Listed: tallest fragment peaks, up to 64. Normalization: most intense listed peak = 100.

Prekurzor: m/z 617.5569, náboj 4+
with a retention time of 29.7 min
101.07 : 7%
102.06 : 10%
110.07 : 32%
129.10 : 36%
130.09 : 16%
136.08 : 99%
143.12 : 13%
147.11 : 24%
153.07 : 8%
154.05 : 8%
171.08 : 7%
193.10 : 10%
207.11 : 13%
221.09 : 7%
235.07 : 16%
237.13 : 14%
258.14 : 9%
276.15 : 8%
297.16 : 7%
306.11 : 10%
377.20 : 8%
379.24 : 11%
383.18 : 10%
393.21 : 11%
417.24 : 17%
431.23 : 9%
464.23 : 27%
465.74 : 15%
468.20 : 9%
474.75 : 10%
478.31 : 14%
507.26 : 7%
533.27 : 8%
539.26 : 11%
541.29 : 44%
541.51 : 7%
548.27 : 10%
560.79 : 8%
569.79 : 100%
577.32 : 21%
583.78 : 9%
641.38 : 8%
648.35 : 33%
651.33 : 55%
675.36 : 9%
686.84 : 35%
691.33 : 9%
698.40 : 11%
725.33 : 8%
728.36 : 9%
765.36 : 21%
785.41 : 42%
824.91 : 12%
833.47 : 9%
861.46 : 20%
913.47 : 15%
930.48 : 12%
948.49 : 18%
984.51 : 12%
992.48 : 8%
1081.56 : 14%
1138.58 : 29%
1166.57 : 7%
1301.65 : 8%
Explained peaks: 147.11: y1 +K, 276.15: y2 +E, 377.20: y3 +T, 464.23: y4 +S, 577.32: y5 +I, 648.35: y6 +A, 785.41: y7 +H, 393.21: y7++, 913.47: y8 +Q, 984.51: y9 +A, 1081.56: y10 +P, 541.29: y10++, 1138.58: y11 +G, 569.79: y11++, 1301.65: y12 +Y, 651.33: y12++, 686.84: y13++ +A, 379.24: b3 +KIH, 478.31: b4 +V, 641.38: b5 +Y, 698.40: b6 +G, 861.46: b7 +Y, 431.23: b7++, 948.49: b8 +S, 474.75: b8++, 548.27: b9++ +M[+15.9949], 1166.57: b10 +A, 583.78: b10++, 129.10: y1-H2O, 130.09: y1-NH3, 258.14: y2-H2O, 560.79: y11-H2O++, 930.48: b8-H2O, 465.74: b8-H2O++, 539.26: b9-H2O++, 833.47: a7, 193.10: int. YG-CO, 221.09: int. YG, 235.07: int. SM[+15.9949], 237.13: int. HV, 297.16: int. PAQ, 306.11: int. SM[+15.9949]A, 101.07: Imm-Q, 102.06: Imm-E, 110.07: Imm-H, 136.08: Imm-Y
ID: KIHVYGYSM[+15.9949]AYGPAQHAISTEK (confidence 99%)
Modified residues: oxidation on M9
Formula: C111H167N29O33S
Calculated mass: 2466.2002 Da
Error: -0.7 ppm
Intensity explained: 84%
Bonds covered: 19 of 21
Protein's organism: Homo sapiens
Observed mass: 2466.198 Da

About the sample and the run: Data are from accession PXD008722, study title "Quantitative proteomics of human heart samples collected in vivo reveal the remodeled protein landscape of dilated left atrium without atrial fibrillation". The analysed material came from Homo sapiens. Experimental condition: material: right atrium biopsy; clinical group: mitral valve regurgitation; fraction: 2. Proteins were subjected to digestion with trypsin. Acquisition: HCD on Q Exactive.